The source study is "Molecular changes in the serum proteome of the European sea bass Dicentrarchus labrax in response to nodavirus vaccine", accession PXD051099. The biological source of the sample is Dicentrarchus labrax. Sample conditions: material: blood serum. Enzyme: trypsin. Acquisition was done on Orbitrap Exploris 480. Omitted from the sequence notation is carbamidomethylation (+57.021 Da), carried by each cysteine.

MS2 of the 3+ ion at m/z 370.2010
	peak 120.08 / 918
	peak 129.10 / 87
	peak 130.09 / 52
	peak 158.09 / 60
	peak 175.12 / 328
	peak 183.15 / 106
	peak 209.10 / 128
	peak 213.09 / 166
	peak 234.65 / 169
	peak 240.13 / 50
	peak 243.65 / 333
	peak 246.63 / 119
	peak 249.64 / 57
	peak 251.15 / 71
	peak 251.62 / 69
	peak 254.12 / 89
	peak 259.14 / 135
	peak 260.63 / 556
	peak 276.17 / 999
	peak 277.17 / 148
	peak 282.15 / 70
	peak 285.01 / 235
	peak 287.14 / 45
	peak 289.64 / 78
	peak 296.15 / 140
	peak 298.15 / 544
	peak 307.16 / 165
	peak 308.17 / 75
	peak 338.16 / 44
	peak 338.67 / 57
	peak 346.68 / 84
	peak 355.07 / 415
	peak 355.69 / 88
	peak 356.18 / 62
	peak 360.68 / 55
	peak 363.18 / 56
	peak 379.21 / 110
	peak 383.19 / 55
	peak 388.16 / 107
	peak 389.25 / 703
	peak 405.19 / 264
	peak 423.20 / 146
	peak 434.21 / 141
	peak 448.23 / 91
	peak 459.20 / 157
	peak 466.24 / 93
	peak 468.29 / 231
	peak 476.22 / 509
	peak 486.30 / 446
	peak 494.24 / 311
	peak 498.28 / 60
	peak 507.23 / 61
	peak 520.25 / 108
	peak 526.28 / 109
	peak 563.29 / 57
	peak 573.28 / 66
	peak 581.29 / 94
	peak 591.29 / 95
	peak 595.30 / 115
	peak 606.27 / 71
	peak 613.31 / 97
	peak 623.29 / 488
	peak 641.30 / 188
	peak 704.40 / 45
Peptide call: D(-h2o)GLHAFPITR, very likely, 85%
Molecular formula: C51H77N15O13 | Calculated monoisotopic mass: 1107.5825 Da | Precursor mass error: -1.2 ppm | Explained intensity: 53% | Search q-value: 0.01 | Observed mass: 1107.581 Da | Stretches of unproven order: D1-H4
Explained peaks:
m/z 120.08: immonium F
m/z 158.09: y1-NH3
m/z 175.12: y1
m/z 209.10: internal HA
m/z 234.65: y4-H2O²⁺
m/z 243.65: y4²⁺
m/z 251.15: internal LH
m/z 259.14: y2-NH3
m/z 276.17: y2
m/z 308.17: internal GLH
m/z 360.68: b7²⁺
m/z 379.21: internal GLHA
m/z 389.25: y3
m/z 405.19: b4
m/z 448.23: a5
m/z 468.29: y4-H2O
m/z 476.22: b5
m/z 486.30: y4
m/z 595.30: a6
m/z 623.29: b6
m/z 704.40: y6